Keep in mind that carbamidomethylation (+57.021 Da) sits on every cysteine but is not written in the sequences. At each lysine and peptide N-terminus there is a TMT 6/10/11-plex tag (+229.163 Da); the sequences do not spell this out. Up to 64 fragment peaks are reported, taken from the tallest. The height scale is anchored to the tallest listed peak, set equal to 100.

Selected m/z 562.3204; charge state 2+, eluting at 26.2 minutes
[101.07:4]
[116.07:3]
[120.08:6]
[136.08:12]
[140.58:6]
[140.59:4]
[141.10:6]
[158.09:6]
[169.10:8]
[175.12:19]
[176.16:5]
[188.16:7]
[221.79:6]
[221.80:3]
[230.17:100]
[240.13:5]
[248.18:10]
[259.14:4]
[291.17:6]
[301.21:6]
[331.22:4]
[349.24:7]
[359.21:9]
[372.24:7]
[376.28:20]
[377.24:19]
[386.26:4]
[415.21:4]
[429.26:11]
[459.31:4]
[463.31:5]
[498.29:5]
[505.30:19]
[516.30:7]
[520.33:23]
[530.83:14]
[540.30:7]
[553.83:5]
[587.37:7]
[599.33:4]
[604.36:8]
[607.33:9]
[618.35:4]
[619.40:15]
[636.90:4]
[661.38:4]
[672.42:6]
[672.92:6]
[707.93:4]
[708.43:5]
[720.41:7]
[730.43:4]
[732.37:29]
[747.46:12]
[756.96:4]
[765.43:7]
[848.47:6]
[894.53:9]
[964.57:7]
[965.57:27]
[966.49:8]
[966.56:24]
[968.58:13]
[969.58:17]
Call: EFTLQTR [90%]
Calculated monoisotopic mass: 1122.6236 Da; Matched intensity: 28%; Bond coverage: 6 of 6; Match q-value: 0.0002; Taxon: Oceanidesulfovibrio marinus; Residues whose order the peaks leave open: none
Matched peaks: 175.12: y1; 618.35: y5; 765.43: y6; 359.21: b1; 607.33: b3; 720.41: b4; 848.47: b5; 158.09: y1-17; 259.14: y2-17; 331.22: a1; 101.07: immonium Q; 120.08: immonium F; 230.17: intact tag

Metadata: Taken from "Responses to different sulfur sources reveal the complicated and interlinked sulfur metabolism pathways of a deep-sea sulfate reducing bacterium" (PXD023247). The sample was obtained from Oceanidesulfovibrio marinus. Experimental condition: run type: fraction series; strain: CS1; material: cells. Cleavage enzyme: trypsin. Fragment spectra were generated by HCD and measured on Q Exactive Plus.